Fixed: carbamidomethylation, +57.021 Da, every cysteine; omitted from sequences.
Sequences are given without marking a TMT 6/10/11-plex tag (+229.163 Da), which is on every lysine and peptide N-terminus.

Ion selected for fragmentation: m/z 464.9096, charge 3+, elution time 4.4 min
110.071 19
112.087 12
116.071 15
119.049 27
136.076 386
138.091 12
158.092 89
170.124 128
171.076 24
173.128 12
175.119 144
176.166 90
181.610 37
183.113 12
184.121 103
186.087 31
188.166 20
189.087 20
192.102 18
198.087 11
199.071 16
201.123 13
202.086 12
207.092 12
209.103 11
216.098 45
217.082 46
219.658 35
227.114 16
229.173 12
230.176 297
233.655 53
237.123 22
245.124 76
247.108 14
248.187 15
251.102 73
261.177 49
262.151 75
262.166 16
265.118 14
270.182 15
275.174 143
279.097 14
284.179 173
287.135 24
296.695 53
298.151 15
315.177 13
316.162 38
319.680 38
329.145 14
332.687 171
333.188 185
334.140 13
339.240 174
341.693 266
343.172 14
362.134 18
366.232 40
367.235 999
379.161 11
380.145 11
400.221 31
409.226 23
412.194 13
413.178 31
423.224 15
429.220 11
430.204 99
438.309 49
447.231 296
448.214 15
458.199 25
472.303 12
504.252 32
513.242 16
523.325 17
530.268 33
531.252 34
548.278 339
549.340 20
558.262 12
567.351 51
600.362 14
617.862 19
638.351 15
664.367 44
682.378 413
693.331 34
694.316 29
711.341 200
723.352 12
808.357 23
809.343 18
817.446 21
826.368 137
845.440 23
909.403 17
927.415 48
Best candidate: HVTDYTNASR 99%
Elemental formula: C56[13C]4H94N17[15N]O20
Calculated mass: 1391.6996 Da
Error: +5.3 ppm
Explained intensity: 80%
Bond coverage: 9 of 9
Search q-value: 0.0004
Species: Escherichia coli
Neutral mass: 1391.707 Da
Assigned peaks: [(110.07, "immonium H"), (112.09, "immonium R-NH3"), (136.08, "immonium Y"), (158.09, "y(1)-NH3"), (173.13, "VT-CO internal"), (175.12, "y(1)"), (183.11, "VT-H2O internal"), (184.12, "b(1)++"), (186.09, "NA internal"), (189.09, "TD-CO internal"), (198.09, "TN-H2O internal"), (199.07, "TD-H2O internal"), (201.12, "VT internal"), (216.10, "TN internal"), (217.08, "TD internal"), (233.66, "b(2)++"), (237.12, "YT-CO internal"), (245.12, "y(2)-NH3"), (247.11, "YT-H2O internal"), (251.10, "DY-CO internal"), (262.15, "y(2)"), (265.12, "YT internal"), (275.17, "b(3)-H2O++"), (279.10, "DY internal"), (284.18, "b(3)++"), (287.14, "TNA internal"), (315.18, "y(3)-H2O"), (316.16, "y(3)-NH3"), (332.69, "b(4)-H2O++"), (333.19, "y(3)"), (339.24, "a(1)"), (341.69, "b(4)++"), (362.13, "TDY-H2O internal"), (367.24, "b(1)"), (379.16, "YTN internal"), (380.15, "TDY internal"), (423.22, "b(5)++"), (429.22, "y(4)-H2O"), (430.20, "y(4)-NH3"), (438.31, "a(2)"), (447.23, "y(4)"), (530.27, "y(5)-H2O"), (531.25, "y(5)-NH3"), (548.28, "y(5)"), (549.34, "b(3)-H2O"), (567.35, "b(3)"), (664.37, "b(4)-H2O"), (682.38, "b(4)"), (693.33, "y(6)-H2O"), (694.32, "y(6)-NH3"), (711.34, "y(6)"), (808.36, "y(7)-H2O"), (809.34, "y(7)-NH3"), (817.45, "a(5)"), (826.37, "y(7)"), (845.44, "b(5)"), (909.40, "y(8)-H2O"), (927.42, "y(8)")]

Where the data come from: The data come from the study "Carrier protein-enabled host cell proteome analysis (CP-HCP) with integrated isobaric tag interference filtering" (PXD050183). Organism: Escherichia coli. Experimental condition: strain: DH5-alpha; material: cell lysate digest; medium: LB broth. The proteins underwent trypsin digestion. Run on Orbitrap Fusion, fragmented with HCD.